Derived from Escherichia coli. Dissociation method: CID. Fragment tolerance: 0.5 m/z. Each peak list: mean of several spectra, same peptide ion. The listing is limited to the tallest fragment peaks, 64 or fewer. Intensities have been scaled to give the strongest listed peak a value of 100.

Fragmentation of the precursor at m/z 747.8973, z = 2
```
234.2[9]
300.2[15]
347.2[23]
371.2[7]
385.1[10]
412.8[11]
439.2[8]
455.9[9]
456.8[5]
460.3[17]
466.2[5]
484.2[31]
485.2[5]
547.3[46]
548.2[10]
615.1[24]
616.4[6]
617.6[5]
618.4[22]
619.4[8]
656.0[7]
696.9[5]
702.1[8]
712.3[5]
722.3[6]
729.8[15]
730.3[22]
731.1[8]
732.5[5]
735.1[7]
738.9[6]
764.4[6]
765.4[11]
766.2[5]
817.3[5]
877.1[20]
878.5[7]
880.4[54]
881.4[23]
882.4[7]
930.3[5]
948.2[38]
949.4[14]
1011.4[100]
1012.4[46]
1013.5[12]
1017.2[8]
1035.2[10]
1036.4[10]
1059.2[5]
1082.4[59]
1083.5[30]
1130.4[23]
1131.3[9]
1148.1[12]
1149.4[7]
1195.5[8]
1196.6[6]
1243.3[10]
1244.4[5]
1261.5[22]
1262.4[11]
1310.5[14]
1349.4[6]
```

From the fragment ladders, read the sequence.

Charge 2+ and m/z 747.8973 put the neutral mass of the precursor at 1493.780 Da.

y ions: C-terminus first, starting mass water plus a proton (19.018):
y2 234.2: +215.2 = a gap (could be K/Q + S, or N + T, in either order)
y3 347.2: +113.0 = L/I
y4 460.3: +113.1 = L/I
y5 547.3: +87.0 = S
y6 618.4: +71.1 = A
y7 765.4: +147.0 = F
y8 880.4: +115.0 = D
y9 1011.4: +131.0 = M
y10 1082.4: +71.0 = A
y11 1195.5: +113.1 = L/I
y12 1310.5: +115.0 = D
MH+ minus the last y ion: 184.3 = a gap (could be A + L/I, or P + S, in either order)

b series, reading in from the N-terminus, initial value a proton (1.007):
b? 300.2: +299.2 = a gap (could be L/I + W, in either order)
b? 484.2: +184.0 = a gap (could be A + L/I, or P + S, in either order)
b? 615.1: +130.9 = M
b? 730.3: +115.2 = D
b? 877.1: +146.8 = F
b? 948.2: +71.1 = A
b? 1035.2: +87.0 = S
b? 1261.5: +226.3 = a gap (could be E + P, or L/I + L/I, in either order)
Gap between the last b ion and the whole peptide (MH+, less water): 215.3 = a gap (could be K/Q + S, or N + T, in either order)

These singly charged ions give only part of the sequence: (184.3 Da)DLAMDFASLL(215.2 Da). Leu and Ile weigh the same, so both are written L.

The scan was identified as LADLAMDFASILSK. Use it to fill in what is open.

184.3: LA, 184.121 by calculation
215.2: SK, 215.127 by calculation
Its calculated mass is 1493.780 Da, and the precursor gives 1493.780.

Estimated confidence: very high, 99%
Ion assignments: y2 at 234.2 | y3 at 347.2 | y4 at 460.3 | y5 at 547.3 | y6 at 618.4 | y7 at 765.4 | y8 at 880.4 | y9 at 1011.4 | y10 at 1082.4 | y11 at 1195.5 | y12 at 1310.5 | y12++ at 656.0 | b3 at 300.2 | b5 at 484.2 | b6 at 615.1 | b7 at 730.3 | b8 at 877.1 | b9 at 948.2 | b10 at 1035.2 | b12 at 1261.5 | b5-H2O at 466.2 | b7-H2O at 712.3 | b9-H2O at 930.3 | b10-H2O at 1017.2 | b11-H2O at 1130.4 | a4 at 385.1 | p-H2O++ at 738.9 | b5 13C at 485.2 | y5 13C at 548.2 | y6 13C at 619.4 | y8 13C at 881.4 | y9 13C at 1012.4 | y10 13C at 1083.5 | b11-H2O 13C at 1131.3 | y11 13C at 1196.6 | b12 13C at 1262.4